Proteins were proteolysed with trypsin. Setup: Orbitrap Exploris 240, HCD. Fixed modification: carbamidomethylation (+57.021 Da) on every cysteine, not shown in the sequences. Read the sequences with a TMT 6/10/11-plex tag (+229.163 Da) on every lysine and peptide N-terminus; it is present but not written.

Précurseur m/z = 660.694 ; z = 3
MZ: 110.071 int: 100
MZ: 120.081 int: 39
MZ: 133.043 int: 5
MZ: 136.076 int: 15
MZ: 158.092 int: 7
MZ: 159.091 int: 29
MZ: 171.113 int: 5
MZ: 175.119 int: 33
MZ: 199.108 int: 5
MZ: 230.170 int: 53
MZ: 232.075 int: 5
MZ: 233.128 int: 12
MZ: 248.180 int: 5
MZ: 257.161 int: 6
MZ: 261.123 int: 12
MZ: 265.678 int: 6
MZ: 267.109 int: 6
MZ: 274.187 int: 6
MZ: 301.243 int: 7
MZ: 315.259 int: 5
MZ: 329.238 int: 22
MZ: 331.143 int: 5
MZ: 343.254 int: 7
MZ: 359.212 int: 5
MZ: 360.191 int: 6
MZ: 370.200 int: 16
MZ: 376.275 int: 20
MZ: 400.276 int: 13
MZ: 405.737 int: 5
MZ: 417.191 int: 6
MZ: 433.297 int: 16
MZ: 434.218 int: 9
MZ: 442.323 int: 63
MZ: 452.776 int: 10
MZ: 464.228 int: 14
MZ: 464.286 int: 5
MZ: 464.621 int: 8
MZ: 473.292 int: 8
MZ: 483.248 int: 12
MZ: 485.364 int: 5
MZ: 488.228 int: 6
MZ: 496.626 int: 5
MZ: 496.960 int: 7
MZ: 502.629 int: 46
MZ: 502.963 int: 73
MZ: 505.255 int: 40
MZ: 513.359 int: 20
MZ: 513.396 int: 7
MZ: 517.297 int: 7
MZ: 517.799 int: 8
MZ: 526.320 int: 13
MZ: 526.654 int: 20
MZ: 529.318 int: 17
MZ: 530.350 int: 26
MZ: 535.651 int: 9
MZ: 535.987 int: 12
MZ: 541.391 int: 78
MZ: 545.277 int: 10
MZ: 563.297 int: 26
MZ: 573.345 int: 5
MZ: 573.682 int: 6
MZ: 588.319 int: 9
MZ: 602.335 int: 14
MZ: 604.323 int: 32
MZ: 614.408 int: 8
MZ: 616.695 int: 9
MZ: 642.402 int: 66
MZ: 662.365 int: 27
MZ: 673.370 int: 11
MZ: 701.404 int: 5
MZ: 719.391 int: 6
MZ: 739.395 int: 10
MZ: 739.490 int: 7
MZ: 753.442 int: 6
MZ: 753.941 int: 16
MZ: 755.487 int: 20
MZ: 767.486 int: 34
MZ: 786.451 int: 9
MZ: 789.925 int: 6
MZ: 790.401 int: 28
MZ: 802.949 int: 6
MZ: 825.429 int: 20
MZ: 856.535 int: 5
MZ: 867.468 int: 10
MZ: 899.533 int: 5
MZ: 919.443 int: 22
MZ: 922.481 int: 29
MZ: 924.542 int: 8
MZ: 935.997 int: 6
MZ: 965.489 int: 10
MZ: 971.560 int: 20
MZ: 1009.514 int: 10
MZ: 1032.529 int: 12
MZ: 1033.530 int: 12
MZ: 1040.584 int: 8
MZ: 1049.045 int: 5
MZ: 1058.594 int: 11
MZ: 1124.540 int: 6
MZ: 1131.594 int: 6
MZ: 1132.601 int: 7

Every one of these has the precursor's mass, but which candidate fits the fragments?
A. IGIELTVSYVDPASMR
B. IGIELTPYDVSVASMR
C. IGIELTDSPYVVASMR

C.

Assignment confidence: secure
What each peak is: immonium Y 136.076, y1-NH3+ 158.092, y1+ 175.119, whole tag 230.170, a1+ 315.259, b1+ 343.254, internal-PYV 360.191, b2+ 400.276, y4+ 464.228, a3+ 485.364, y9++ 505.255, b3+ 513.359, y5+ 563.297, a4+ 614.408, b4+ 642.402, y6+ 662.365, b5+ 755.487, y7+ 825.429, b6+ 856.535, y8+ 922.481, b7+ 971.560, y9+ 1009.514, b8-H2O+ 1040.584, b8+ 1058.594, y10+ 1124.540
Looks chimeric with: VLVPEHEKDVLEWVACVR/4 at m/z 659.87, with y2+ 274.187, y3+ 434.218, b2+ 442.323, b3+ 541.391, y5+ 604.323, b5+ 767.486, y6+ 790.401, y7+ 919.443, y8+ 1032.529, y9+ 1131.594